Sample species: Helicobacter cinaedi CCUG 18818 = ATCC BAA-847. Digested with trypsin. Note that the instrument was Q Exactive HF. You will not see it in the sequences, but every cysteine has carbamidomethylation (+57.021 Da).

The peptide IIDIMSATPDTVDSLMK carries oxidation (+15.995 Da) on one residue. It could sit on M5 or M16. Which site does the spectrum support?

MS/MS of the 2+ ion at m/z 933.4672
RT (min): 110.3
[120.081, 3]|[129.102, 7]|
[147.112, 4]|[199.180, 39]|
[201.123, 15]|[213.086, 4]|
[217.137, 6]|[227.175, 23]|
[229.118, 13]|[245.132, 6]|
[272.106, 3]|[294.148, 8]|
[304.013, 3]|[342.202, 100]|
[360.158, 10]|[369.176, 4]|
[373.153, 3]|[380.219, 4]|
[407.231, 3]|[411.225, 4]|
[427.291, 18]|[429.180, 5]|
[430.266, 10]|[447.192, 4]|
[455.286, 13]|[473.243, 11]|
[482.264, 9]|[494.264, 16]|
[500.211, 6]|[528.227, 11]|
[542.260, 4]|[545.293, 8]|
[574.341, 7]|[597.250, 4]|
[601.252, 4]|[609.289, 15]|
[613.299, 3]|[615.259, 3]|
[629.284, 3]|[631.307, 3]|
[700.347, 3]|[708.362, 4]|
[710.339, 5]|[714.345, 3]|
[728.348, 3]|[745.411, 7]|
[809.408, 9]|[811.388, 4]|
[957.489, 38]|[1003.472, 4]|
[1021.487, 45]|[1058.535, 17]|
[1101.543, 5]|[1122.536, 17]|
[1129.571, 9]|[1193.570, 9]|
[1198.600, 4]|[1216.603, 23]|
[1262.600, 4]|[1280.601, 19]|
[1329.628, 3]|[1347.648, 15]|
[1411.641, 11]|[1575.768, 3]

Answer: M16 (IIDIMSATPDTVDSLM(ox)K). The modification must be on M16, not on M5, to fit y9 at 1021.487, y10 at 1122.536 and y12 at 1280.601.

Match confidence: secure
Peak assignments:
m/z 129.102: y1-18
m/z 147.112: y1
m/z 199.180: a2
m/z 201.123: int. TV
m/z 213.086: int. PD
m/z 217.137: int. IM-28
m/z 227.175: b2
m/z 229.118: int. ID
m/z 245.132: int. IM
m/z 294.148: y2
m/z 342.202: b3
m/z 360.158: int. DIM
m/z 407.231: y3
m/z 427.291: a4
m/z 430.266: y4-64
m/z 447.192: int. DIMS
m/z 455.286: b4
m/z 473.243: int. IDIM
m/z 494.264: y4
m/z 528.227: int. PDTVD
m/z 545.293: y5-64
m/z 609.289: y5
m/z 615.259: int. PDTVDS
m/z 708.362: y6
m/z 745.411: y7-64
m/z 809.408: y7
m/z 957.489: y9-64
m/z 1003.472: y9-18
m/z 1021.487: y9
m/z 1058.535: y10-64
m/z 1122.536: y10
m/z 1129.571: y11-64
m/z 1193.570: y11
m/z 1216.603: y12-64
m/z 1262.600: y12-18
m/z 1280.601: y12
m/z 1347.648: y13-64
m/z 1411.641: y13